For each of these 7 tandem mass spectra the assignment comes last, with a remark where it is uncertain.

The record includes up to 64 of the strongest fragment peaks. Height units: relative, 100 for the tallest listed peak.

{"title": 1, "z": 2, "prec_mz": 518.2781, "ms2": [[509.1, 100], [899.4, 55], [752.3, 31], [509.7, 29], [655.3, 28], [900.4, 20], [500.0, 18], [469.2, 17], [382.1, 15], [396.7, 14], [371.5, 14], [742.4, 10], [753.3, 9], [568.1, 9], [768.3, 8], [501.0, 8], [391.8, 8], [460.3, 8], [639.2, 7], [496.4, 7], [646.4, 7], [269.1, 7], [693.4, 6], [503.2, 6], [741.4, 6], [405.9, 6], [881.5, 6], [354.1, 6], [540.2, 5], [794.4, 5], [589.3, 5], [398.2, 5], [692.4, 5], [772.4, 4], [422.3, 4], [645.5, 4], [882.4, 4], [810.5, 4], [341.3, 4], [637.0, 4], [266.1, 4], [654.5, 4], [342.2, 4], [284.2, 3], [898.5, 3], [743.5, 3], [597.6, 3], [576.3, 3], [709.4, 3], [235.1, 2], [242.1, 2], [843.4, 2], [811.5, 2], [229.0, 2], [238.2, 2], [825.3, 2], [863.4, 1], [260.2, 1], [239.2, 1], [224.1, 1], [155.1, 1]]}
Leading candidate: K(+8.01)FYEAFSK(+8.01) (prob. 99%)
Chemical formula: C38[13C]12H70N6[15N]4O13; Intensity explained: 44%; Bonds covered: 6 of 7
Ion assignments: {"509.1": "precursor-H2O 2+", "899.4": "y(7)", "752.3": "y(6)", "900.4": "y(7) M+1", "753.3": "y(6) M+1", "460.3": "y(4)", "794.4": "b(6)", "589.3": "y(5)", "266.1": "b(2)-H2O", "284.2": "b(2)", "576.3": "b(4)", "242.1": "y(2)", "863.4": "b(7)-H2O", "155.1": "y(1)"}

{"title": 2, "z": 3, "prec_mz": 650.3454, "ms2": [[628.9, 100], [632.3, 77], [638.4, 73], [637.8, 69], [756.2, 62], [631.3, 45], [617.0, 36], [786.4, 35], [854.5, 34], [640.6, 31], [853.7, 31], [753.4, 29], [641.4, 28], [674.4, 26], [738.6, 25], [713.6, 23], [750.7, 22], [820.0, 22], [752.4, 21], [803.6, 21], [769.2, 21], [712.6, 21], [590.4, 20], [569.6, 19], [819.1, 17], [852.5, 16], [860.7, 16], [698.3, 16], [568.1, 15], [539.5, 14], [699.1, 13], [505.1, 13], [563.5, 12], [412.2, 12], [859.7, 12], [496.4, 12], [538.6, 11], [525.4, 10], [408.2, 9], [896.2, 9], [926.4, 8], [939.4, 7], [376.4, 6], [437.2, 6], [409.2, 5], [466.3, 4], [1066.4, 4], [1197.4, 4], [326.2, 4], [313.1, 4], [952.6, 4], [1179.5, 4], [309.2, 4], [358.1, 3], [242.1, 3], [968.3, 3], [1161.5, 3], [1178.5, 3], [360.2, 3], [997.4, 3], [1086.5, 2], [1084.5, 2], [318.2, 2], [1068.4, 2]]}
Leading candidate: EVFFMNTQSIVQLVQR(+10.01) (prob. 90%)
Chemical formula: C81[13C]6H139N19[15N]4O25S; Intensity explained: 9%; Bonds covered: 7 of 15
Ion assignments: {"752.4": "y(6)", "590.4": "b(10)-H2O 2+", "819.1": "b(14) 2+", "412.2": "y(3)", "525.4": "y(4)", "376.4": "b(3)", "1197.4": "b(10)", "313.1": "y(2)", "952.6": "y(8)", "1179.5": "b(10)-H2O", "358.1": "b(3)-H2O", "997.4": "b(8)", "1084.5": "b(9)"}

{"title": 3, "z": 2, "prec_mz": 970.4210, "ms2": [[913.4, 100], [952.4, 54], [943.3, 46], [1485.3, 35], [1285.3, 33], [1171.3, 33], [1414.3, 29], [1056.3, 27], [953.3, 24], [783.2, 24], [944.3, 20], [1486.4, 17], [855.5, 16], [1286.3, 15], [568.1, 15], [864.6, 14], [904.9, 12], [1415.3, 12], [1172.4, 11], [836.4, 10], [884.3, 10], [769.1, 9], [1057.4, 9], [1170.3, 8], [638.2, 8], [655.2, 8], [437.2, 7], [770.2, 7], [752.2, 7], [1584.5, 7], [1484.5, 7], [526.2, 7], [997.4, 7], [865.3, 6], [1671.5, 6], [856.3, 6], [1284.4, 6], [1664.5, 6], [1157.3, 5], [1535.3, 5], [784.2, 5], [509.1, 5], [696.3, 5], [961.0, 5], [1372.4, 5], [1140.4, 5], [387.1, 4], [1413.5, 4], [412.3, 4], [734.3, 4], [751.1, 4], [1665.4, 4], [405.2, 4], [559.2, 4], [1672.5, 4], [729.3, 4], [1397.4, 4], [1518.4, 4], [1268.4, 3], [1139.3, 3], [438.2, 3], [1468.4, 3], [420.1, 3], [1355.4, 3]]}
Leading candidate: NPGSVAENN(+0.98)LC(+57.02)SQYEEK (prob. 65%); NPGSVAEN(+0.98)NLC(+57.02)SQYEEK (prob. 30%)
Ion assignments, taking the likeliest candidate: {"913.4": "y(16) 2+", "943.3": "y(7)", "1485.3": "y(12)", "1285.3": "y(10)", "1171.3": "y(9)", "1414.3": "y(11)", "1056.3": "y(8)", "783.2": "y(6)", "944.3": "y(7) M+1", "1486.4": "y(12) M+1", "1286.3": "y(10) M+1", "568.1": "y(4)", "864.6": "y(15) 2+", "1415.3": "y(11) M+1", "1172.4": "y(9) M+1", "836.4": "y(14) 2+", "884.3": "b(9)", "769.1": "b(8)", "1057.4": "y(8) M+1", "638.2": "b(7)-NH3", "655.2": "b(7)", "437.2": "b(5)-H2O", "752.2": "b(8)-NH3", "1584.5": "y(13)", "526.2": "b(6)", "997.4": "b(10)", "1671.5": "y(14)", "1664.5": "b(15)", "1157.3": "b(11)", "1535.3": "b(14)", "784.2": "y(6) M+1", "509.1": "b(6)-NH3", "696.3": "y(5)", "1372.4": "b(13)", "1140.4": "b(11)-NH3", "387.1": "y(3)-H2O", "751.1": "b(8)-H2O", "1665.4": "b(15) M+1", "405.2": "y(3)", "1672.5": "y(14) M+1", "1397.4": "y(11)-NH3", "1518.4": "b(14)-NH3", "1268.4": "y(10)-NH3", "1139.3": "b(11)-H2O", "1468.4": "y(12)-NH3", "1355.4": "b(13)-NH3"}

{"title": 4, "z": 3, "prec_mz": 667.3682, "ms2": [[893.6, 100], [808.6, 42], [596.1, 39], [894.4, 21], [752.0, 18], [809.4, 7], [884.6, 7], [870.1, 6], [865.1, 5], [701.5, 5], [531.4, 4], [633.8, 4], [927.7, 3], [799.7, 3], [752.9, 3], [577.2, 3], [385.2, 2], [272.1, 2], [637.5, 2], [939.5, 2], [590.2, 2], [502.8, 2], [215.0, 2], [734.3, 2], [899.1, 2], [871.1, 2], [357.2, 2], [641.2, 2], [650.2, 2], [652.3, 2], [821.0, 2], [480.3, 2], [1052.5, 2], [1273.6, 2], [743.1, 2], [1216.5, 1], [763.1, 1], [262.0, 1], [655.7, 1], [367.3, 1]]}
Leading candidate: TIGILTKPDLVDKGTE(+57.02)DK (prob. 35%); TIGILTKPDLVDK(+57.02)GTEDK (prob. 35%)
Ion assignments, taking the likeliest candidate: {"893.6": "y(16) 2+", "808.6": "y(14) 2+", "596.1": "y(16) 3+", "752.0": "y(13) 2+", "884.6": "y(16)-H2O 2+", "870.1": "b(16) 2+", "865.1": "y(15) 2+", "701.5": "y(12) 2+", "531.4": "y(9) 2+", "927.7": "b(17) 2+", "577.2": "y(15) 3+", "385.2": "b(4)", "272.1": "b(3)", "637.5": "y(11) 2+", "939.5": "b(9)", "215.0": "b(2)", "734.3": "y(6)", "1273.6": "y(11)", "262.0": "y(2)"}

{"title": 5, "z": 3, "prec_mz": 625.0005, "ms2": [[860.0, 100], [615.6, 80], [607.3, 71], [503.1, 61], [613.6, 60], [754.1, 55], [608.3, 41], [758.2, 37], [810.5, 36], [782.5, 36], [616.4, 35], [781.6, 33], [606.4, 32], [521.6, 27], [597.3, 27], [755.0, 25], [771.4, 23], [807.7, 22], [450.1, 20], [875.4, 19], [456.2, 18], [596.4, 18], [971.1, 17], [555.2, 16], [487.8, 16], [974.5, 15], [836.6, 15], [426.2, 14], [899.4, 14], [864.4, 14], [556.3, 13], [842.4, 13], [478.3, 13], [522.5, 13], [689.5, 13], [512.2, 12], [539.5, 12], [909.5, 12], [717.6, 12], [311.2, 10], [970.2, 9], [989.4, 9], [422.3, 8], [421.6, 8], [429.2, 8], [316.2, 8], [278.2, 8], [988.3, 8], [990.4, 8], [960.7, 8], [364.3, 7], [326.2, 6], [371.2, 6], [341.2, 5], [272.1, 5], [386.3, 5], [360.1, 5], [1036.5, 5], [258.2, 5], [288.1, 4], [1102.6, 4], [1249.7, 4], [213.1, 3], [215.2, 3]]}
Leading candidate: LGFSEVELVQM(+15.99)VVDGVK(+8.01) (prob. 80%)
Ion assignments: {"860.0": "b(16) 2+", "810.5": "b(15) 2+", "781.6": "b(14) 2+", "771.4": "y(7)", "450.1": "y(8) 2+", "875.4": "b(8)", "487.8": "b(9) 2+", "974.5": "b(9)", "426.2": "y(4)", "899.4": "y(8)", "311.2": "y(3)", "429.2": "b(8)-H2O 2+", "386.3": "y(7) 2+", "1102.6": "b(10)", "1249.7": "b(11)"}

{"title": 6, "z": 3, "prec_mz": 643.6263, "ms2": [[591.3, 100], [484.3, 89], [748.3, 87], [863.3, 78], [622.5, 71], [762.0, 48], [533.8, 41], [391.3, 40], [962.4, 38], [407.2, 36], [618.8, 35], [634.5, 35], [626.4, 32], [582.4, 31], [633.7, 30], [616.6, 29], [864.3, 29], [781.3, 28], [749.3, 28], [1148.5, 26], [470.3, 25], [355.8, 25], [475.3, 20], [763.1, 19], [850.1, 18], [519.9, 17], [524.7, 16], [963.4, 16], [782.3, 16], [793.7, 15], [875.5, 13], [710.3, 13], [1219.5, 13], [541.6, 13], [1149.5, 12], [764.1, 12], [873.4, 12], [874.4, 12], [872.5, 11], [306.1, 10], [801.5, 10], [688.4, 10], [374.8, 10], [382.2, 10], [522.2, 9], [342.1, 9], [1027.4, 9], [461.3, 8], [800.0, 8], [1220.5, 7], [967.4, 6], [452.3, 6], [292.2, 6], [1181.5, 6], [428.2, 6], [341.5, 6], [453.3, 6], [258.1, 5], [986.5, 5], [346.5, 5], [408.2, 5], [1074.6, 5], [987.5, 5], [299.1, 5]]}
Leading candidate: (+42.01)-HM(+15.99)FHVAWVDPEDPYK (prob. 70%)
Ion assignments: {"591.3": "b(9) 2+", "484.3": "b(7) 2+", "748.3": "y(6)", "863.3": "y(7)", "762.0": "b(12) 2+", "533.8": "b(8) 2+", "391.3": "b(6) 2+", "962.4": "y(8)", "407.2": "y(3)", "582.4": "b(9)-H2O 2+", "864.3": "y(7) M+1", "781.3": "b(6)", "749.3": "y(6) M+1", "1148.5": "y(9)", "355.8": "b(5) 2+", "475.3": "b(7)-H2O 2+", "524.7": "b(8)-H2O 2+", "963.4": "y(8) M+1", "782.3": "b(6) M+1", "875.5": "y(14) 2+", "710.3": "b(5)", "1219.5": "y(10)", "1149.5": "y(9) M+1", "306.1": "b(4) 2+", "801.5": "b(13)-H2O 2+", "374.8": "y(6) 2+", "522.2": "y(4)", "1220.5": "y(10) M+1", "967.4": "b(7)", "292.2": "y(2)-H2O", "1181.5": "b(9)", "408.2": "y(3) M+1", "299.1": "a(2)"}

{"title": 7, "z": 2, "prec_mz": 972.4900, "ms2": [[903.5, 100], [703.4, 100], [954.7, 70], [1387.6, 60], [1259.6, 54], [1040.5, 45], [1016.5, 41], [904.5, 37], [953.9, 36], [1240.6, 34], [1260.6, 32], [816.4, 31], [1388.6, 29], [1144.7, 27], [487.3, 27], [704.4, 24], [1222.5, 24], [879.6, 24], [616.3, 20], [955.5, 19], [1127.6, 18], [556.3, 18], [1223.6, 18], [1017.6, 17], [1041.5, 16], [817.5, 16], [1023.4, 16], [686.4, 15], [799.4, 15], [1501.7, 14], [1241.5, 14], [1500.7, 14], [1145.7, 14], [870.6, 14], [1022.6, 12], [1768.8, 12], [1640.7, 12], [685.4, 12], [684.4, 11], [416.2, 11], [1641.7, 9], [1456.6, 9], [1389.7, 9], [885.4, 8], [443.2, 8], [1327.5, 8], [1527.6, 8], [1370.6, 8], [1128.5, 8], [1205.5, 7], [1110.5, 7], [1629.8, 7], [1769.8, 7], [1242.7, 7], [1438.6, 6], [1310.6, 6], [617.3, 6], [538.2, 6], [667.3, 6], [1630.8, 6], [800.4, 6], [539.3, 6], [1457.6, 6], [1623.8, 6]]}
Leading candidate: GQQEIQDQLSLSEALQR picked at isotope +1 (prob. 90%)
Chemical formula: C80H135N25O31; Intensity explained: 85%; Bonds covered: 15 of 16
Ion assignments: {"903.5": "y(8)", "703.4": "y(6)", "1387.6": "y(12)", "1259.6": "y(11)", "1040.5": "b(9)", "1016.5": "y(9)", "904.5": "y(8) M+1", "1240.6": "b(11)", "1260.6": "y(11) M+1", "816.4": "y(7)", "1388.6": "y(12) M+1", "1144.7": "y(10)", "487.3": "y(4)", "704.4": "y(6) M+1", "1222.5": "b(11)-H2O", "879.6": "y(15) 2+", "616.3": "y(5)", "1127.6": "b(10) or y(10)-NH3", "556.3": "b(5)", "1017.6": "y(9) M+1", "1041.5": "b(9) M+1", "817.5": "y(7) M+1", "1023.4": "b(9)-NH3", "686.4": "y(6)-NH3", "799.4": "b(7)", "1501.7": "y(13) M+1", "1241.5": "b(11) M+1", "1500.7": "y(13)", "1145.7": "y(10) M+1", "870.6": "y(15)-H2O 2+", "1768.8": "b(16)", "1640.7": "b(15)", "685.4": "y(12)-H2O 2+ or y(6)-H2O", "684.4": "b(6)", "416.2": "y(3)", "1641.7": "b(15) M+1", "1456.6": "b(13)", "885.4": "y(8)-H2O", "443.2": "b(4)", "1327.5": "b(12)", "1527.6": "b(14)", "1370.6": "y(12)-NH3", "1110.5": "b(10)-NH3", "1629.8": "y(14)", "1769.8": "b(16) M+1", "1438.6": "b(13)-H2O", "1310.6": "b(12)-NH3", "617.3": "y(5) M+1", "538.2": "b(5)-H2O", "667.3": "b(6)-NH3", "1630.8": "y(14) M+1", "800.4": "b(7) M+1", "1457.6": "b(13) M+1", "1623.8": "b(15)-NH3"}

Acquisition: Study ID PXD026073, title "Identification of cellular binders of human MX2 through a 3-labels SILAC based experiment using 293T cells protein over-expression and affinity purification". Material from Homo sapiens was analysed. Protein digestion was performed with trypsin. Analysis was carried out on LTQ Orbitrap Velos. Expect fragment mass errors of up to 0.5 m/z.